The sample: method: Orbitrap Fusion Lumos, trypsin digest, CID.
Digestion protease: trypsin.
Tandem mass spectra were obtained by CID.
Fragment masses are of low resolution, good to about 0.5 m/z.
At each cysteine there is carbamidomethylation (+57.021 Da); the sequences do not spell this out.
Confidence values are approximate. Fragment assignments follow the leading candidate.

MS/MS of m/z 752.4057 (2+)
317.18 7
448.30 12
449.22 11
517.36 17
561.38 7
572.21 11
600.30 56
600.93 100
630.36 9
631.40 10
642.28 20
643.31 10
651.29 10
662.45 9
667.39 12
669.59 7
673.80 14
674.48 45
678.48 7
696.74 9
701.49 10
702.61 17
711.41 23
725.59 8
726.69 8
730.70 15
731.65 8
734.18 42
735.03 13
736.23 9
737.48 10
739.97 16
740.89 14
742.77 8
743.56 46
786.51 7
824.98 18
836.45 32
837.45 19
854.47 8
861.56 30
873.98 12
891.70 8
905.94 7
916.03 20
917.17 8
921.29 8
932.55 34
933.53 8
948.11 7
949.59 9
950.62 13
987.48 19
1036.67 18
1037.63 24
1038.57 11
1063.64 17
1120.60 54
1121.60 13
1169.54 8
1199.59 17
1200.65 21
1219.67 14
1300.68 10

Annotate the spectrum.
317.18	y3 +LGK
517.36	y5 +SI
630.36	y6 +I
701.49	y7 +A
861.56	y8 +C
932.55	y9 +A
1063.64	y10 +M
1120.60	y11 +G
1219.67	y12 +V
674.48	y13^2 +Q
572.21	b6
987.48	b10
1300.68	b13 +SIL
786.51	b8-NH3
1169.54	b12-H2O
743.56	precursor-H2O^2
933.53	y9 M+1
1121.60	y11 M+1

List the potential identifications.
* VGQVGMACAISILGK | very strong, 99%

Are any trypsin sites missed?
No missed sites.